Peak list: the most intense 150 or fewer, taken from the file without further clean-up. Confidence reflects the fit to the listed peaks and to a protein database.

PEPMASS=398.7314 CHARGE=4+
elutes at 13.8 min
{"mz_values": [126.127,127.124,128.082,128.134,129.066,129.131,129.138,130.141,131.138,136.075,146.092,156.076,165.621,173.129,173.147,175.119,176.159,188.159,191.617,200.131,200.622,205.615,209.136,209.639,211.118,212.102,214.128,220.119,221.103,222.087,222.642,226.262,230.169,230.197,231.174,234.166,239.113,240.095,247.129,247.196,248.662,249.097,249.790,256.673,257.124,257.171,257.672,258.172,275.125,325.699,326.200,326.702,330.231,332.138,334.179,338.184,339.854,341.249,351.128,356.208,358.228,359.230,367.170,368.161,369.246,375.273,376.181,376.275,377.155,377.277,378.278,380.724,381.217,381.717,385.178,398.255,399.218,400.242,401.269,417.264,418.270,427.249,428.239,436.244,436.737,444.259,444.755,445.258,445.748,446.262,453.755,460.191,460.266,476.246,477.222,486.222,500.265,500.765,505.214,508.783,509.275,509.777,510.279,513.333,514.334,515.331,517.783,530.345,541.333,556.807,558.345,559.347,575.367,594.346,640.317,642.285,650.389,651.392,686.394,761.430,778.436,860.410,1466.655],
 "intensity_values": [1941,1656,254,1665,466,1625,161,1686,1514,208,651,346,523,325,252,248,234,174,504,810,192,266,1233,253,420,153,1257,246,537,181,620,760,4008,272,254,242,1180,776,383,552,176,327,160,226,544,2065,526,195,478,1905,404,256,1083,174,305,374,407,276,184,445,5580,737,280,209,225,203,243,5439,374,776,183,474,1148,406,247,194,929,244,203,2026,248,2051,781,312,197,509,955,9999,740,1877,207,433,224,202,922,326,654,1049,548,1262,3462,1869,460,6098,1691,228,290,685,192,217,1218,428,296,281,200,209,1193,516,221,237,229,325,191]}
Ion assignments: 376.275 (y1) | 513.333 (y2) | 257.171 (y2(2+)) | 650.389 (y3) | 325.699 (y3(2+)) | 453.755 (y5(2+)) | 517.783 (y6(2+)) | 358.228 (b1) | 445.258 (b2) | 558.345 (b3) | 686.394 (b4) | 761.430 (y4-NH3) | 381.217 (y4-NH3(2+)) | 509.275 (y6-NH3(2+)) | 427.249 (b2-H2O) | 330.231 (a1) | 417.264 (a2) | 530.345 (a3) | 247.129 (int HH-CO) | 257.124 (int QQ) | 275.125 (int HH) | 230.169 (intact tag) | 126.127 (reporter) | 127.124 (reporter) | 128.134 (reporter) | 129.131 (reporter) | 129.138 (reporter) | 130.141 (reporter) | 131.138 (reporter) | 231.174 (intact tag 13C) | 257.672 (y2(2+) 13C) | 258.172 (y2(2+) 13C2) | 326.200 (y3(2+) 13C) | 326.702 (y3(2+) 13C2) | 359.230 (b1 13C) | 377.277 (y1 13C) | 378.278 (y1 13C2) | 381.717 (y4-NH3(2+) 13C) | 418.270 (a2 13C) | 446.262 (b2 13C) | 509.777 (y6-NH3(2+) 13C) | 510.279 (y6-NH3(2+) 13C2) | 514.334 (y2 13C) | 559.347 (b3 13C) | 651.392 (y3 13C)
Matches: {"(tmt)-QSLQQQHHK(tmt)": "99%"}
Modifications: a TMT 6/10/11-plex tag on the N-terminus and a TMT 6/10/11-plex tag on K9 | Formula: C63[13C]8H116N20[15N]2O19 | Calculated mass: 1590.8996 Da | Precursor error: -2.0 ppm | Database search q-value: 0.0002 | From protein: WD repeat-containing protein 46 (WDR46, O15213) | Stretches of unproven order: none

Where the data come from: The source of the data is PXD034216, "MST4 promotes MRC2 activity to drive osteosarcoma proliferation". Taxonomy: Homo sapiens. The enzyme used for digestion was trypsin. Recorded with HCD fragmentation (instrument: Orbitrap Fusion).